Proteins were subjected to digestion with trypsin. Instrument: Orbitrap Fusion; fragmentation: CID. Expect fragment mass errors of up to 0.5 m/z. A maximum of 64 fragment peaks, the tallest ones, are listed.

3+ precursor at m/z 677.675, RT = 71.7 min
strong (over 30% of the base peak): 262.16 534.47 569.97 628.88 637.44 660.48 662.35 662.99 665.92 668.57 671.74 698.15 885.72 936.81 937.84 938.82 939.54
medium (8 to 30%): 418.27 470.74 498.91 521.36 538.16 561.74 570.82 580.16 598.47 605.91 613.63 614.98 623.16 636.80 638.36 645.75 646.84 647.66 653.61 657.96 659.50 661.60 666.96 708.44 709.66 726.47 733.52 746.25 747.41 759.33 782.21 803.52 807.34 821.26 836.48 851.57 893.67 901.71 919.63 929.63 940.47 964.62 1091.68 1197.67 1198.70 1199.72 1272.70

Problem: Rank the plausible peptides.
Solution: [TMTpro]-LNQVC[Carbamidomethyl]ATHQHFESR
Conf.: almost certain

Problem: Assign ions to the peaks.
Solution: {"262.16": "y(2)", "538.16": "y(4)", "803.52": "y(6)", "470.74": "y(7)++", "1272.70": "y(10)", "636.80": "y(10)++", "807.34": "y(13)++", "418.27": "b(1)", "660.48": "b(3)", "759.33": "b(4)", "919.63": "b(5)", "1091.68": "b(7)", "614.98": "b(8)++", "747.41": "b(10)++", "498.91": "b(10)+++", "821.26": "b(11)++", "885.72": "b(12)++", "605.91": "b(8)-H2O++", "521.36": "y(8)++ or y(4)-NH3", "671.74": "parent-H2O+++", "661.60": "b(3) 13C"}